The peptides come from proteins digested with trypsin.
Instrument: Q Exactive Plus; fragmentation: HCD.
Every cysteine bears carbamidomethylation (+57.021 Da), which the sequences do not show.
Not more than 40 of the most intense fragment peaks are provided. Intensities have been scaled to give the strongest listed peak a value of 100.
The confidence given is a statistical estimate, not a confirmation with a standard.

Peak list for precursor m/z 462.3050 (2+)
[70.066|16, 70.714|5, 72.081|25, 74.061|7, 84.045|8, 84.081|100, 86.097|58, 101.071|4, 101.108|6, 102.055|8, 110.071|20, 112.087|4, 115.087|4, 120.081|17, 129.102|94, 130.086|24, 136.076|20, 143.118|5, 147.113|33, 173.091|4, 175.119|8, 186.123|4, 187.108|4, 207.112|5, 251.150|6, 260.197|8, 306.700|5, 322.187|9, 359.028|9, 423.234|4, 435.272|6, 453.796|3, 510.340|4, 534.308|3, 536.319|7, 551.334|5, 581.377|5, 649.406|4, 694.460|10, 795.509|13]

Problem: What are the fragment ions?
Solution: y1 +K 147.113, y2 +L 260.197, y4 +HL 510.340, y5 +A 581.377, y6 +L 694.460, y7 +T 795.509, b5 551.334, y1-H2O 129.102, y1-NH3 130.086, b5-NH3 534.308, a1 101.108, parent-NH3++ 453.796, int(LAH) 322.187, int(TLAH) 423.234, int(LAHL) 435.272, T immonium 74.061, K-NH3 immonium 84.081, L/I immonium 86.097, H immonium 110.071

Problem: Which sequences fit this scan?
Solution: KTLAHLLK 99%

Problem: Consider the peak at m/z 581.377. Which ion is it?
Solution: At m/z 581.377 the ion is y5, which denotes the last 5 residues (AHLLK), charge 1+.

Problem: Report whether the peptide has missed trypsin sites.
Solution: 1, located after K1.

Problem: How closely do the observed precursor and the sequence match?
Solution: By calculation the m/z is 462.3055, which means an error of -1.0 ppm.